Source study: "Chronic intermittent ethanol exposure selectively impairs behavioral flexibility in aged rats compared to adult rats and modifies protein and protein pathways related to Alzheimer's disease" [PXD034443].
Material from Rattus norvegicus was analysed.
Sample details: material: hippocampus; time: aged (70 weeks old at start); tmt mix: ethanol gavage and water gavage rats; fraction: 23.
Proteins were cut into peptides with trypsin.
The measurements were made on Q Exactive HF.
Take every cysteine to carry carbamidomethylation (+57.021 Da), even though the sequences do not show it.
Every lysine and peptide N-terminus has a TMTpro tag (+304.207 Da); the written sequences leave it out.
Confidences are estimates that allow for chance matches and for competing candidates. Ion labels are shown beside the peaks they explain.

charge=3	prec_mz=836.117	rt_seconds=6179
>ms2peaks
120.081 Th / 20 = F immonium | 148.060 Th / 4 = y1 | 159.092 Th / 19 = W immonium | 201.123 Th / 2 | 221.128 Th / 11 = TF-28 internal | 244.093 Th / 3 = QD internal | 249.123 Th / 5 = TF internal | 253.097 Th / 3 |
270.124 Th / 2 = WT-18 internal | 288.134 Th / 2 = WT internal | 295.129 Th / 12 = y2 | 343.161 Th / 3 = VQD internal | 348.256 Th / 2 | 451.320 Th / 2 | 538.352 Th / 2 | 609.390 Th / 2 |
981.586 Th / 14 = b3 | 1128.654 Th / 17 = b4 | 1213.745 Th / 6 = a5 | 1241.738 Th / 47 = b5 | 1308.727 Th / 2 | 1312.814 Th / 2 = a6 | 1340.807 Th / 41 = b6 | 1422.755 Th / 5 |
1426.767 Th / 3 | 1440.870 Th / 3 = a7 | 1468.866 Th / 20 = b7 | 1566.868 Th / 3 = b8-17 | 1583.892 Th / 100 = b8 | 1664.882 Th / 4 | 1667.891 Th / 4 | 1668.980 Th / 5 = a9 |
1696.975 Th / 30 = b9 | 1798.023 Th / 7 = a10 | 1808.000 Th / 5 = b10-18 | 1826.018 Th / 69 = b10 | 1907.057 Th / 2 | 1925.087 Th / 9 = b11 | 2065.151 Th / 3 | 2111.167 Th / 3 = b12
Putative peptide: KEDFIVQDLEVWTFE, probability 99%
Elemental formula: C105[13C]14H178N20[15N]4O34; Monoisotopic mass: 2505.3288 Da; Intensity explained: 93%; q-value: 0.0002